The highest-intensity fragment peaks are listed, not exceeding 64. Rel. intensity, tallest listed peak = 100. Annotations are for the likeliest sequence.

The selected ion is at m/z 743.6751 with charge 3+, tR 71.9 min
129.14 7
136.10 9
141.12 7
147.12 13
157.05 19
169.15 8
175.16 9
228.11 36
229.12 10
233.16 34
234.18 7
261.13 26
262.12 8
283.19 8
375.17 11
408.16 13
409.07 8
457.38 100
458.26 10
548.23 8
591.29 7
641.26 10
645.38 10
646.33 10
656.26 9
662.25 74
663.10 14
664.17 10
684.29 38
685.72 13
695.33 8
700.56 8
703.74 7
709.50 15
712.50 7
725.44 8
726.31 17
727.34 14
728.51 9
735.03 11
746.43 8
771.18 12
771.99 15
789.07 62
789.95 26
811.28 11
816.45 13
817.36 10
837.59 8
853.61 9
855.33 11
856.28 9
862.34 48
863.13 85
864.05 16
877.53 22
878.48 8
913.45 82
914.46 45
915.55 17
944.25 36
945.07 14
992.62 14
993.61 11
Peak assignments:
  375.17 y3 +LSR
  591.29 y5 +TD
  816.45 y7 +PK
  913.45 y8 +P
  457.38 y8²⁺
  645.38 y11²⁺ +C[+57.0215]TD
  789.07 y14²⁺ +SAE
  862.34 y15²⁺ +F
  944.25 y16²⁺ +Y
  992.62 y17²⁺ +P
  662.25 y17³⁺
  811.28 b8
  228.11 b3-H2O
  147.12 a2
  157.05 b2-H2O or y1-H2O
  175.16 y1 or b2
  136.10 immonium Y
  914.46 y8 isotope
Best hit: SSAPYFSAEC[+57.0215]TDPPKTDLSR
Reliability: 0.99
Alternatives: none
Modified residues: carbamidomethylation on C10
Theoretical neutral mass: 2228.0056 Da
Precursor mass error: -0.9 ppm
Intensity explained: 48%
Bonds covered: 10 of 19
Protein's organism: Mus musculus
Stretches of unproven order: S1-A3, S7-A8, C10-D12, P14-K15, T16-D17, L18-R20

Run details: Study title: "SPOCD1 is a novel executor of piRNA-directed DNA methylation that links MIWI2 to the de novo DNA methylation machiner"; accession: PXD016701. Organism: Mus musculus. The study asks how the piRNA-guided protein MIWI2 directs de novo DNA methylation of young transposable elements in male foetal germ cells. Anti-HA affinity purifications from foetal testes of mice carrying HA-tagged SPOCD1 were compared with the same purification from wild-type testes to find SPOCD1-associated proteins, with lysates treated with benzonase. The digestion used trypsin. Which instrument and fragmentation? Orbitrap Fusion Lumos and HCD. Fragment tolerance: 0.5 m/z.